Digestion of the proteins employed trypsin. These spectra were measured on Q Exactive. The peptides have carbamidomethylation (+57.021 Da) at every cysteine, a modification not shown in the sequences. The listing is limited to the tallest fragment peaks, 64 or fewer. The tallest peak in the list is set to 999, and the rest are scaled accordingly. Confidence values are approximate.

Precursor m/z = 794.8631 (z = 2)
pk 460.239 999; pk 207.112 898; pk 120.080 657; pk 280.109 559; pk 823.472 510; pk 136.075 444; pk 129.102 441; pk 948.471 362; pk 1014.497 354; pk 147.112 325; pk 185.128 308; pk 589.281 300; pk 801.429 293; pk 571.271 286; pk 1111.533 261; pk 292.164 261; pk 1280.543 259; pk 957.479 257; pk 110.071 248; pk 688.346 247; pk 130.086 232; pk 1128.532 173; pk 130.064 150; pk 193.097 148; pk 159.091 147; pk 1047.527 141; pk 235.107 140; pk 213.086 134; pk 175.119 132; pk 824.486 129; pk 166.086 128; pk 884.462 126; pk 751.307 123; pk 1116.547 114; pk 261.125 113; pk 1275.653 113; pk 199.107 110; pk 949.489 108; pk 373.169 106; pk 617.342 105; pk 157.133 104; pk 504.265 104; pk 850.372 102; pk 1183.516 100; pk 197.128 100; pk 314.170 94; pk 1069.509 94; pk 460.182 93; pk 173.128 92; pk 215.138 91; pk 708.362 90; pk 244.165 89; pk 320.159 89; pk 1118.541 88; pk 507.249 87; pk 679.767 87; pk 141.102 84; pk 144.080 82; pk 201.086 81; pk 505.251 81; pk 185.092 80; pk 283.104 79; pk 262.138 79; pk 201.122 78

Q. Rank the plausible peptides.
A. SFGDAYM[Oxidation]LVEPSEK
Probability: 99%

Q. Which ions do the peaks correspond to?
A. 460.239 [y4] | 207.112 [a2] | 120.080 [immonium F] | 136.075 [immonium Y] | 129.102 [y1-H2O] | 948.471 [y8] | 147.112 [y1] | 589.281 [y5] | 801.429 [y7] | 571.271 [y5-H2O] | 1111.533 [y9] | 688.346 [y6] | 130.086 [y1-NH3] | 1047.527 [y9-CH4SO] | 235.107 [b2] | 261.125 [int. M[Oxidation]L] | 460.182 [b5-H2O] | 185.092 [int. PS]